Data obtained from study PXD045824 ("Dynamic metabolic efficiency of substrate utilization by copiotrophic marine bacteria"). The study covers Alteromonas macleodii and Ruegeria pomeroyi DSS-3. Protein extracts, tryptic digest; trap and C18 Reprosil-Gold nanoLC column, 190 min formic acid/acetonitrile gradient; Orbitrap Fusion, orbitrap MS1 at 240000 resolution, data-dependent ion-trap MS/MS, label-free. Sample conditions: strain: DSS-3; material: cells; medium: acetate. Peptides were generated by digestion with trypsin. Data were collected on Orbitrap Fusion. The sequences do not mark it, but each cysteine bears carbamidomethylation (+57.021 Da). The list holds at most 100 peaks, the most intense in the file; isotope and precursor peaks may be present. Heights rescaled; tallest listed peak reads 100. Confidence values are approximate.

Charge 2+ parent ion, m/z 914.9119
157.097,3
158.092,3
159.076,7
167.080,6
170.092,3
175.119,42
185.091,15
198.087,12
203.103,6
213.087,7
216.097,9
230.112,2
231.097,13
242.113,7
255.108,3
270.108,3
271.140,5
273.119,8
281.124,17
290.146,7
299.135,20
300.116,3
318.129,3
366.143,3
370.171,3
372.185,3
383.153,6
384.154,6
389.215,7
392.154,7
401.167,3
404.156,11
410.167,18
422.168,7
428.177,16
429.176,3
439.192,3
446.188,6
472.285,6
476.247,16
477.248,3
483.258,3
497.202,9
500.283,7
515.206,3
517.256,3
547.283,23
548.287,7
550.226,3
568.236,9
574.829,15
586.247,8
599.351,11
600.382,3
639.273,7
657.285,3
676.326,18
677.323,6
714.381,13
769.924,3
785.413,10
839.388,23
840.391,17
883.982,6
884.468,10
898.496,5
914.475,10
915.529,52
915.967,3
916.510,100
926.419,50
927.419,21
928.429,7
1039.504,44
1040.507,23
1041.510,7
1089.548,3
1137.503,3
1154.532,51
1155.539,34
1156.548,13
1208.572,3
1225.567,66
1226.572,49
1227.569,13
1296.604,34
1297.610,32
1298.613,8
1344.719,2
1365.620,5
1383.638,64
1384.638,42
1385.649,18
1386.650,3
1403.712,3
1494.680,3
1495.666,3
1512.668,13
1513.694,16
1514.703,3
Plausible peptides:
- GGTTESAADLSYEASVDR [0.99]
Modifications: none | Calculated monoisotopic mass: 1827.8123 Da | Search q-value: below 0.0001 | Protein: Serine protease, subtilase family (SPOA0205, Q5LL24) | Neutral mass: 1827.809 Da
Matched peaks:
| m/z | ion |
|---|---|
| 158.092 | y1-NH3 |
| 159.076 | internal GT |
| 175.119 | y1 |
| 185.091 | internal TT-H2O |
| 198.087 | b3-H2O |
| 203.103 | internal TT |
| 213.087 | internal TE-H2O |
| 216.097 | b3 |
| 230.112 | internal SAA |
| 231.097 | internal TE |
| 273.119 | y2-NH3 |
| 290.146 | y2 |
| 299.135 | b4-H2O |
| 300.116 | internal TES-H2O |
| 318.129 | internal TES |
| 372.185 | y3-NH3 |
| 389.215 | y3 |
| 428.177 | b5-H2O |
| 446.188 | b5 |
| 476.247 | y4 |
| 477.248 | y4 M+1 |
| 515.206 | b6-H2O |
| 547.283 | y5 |
| 548.287 | y5 M+1 |
| 586.247 | b7-H2O |
| 657.285 | b8-H2O |
| 676.326 | y6 |
| 839.388 | y7 |
| 840.391 | y7 M+1 |
| 926.419 | y8 |
| 927.419 | y8 M+1 |
| 928.429 | y8 M+2 |
| 1039.504 | y9 |
| 1040.507 | y9 M+1 |
| 1041.510 | y9 M+2 |
| 1137.503 | y10-NH3 |
| 1154.532 | y10 |
| 1155.539 | y10 M+1 |
| 1156.548 | y10 M+2 |
| 1225.567 | y11 |
| 1226.572 | y11 M+1 |
| 1227.569 | y11 M+2 |
| 1296.604 | y12 |
| 1297.610 | y12 M+1 |
| 1298.613 | y12 M+2 |
| 1365.620 | y13-H2O |
| 1383.638 | y13 |
| 1384.638 | y13 M+1 |
| 1385.649 | y13 M+2 |
| 1386.650 | y13 M+3 |
| 1494.680 | y14-H2O |
| 1495.666 | y14-NH3 |
| 1512.668 | y14 |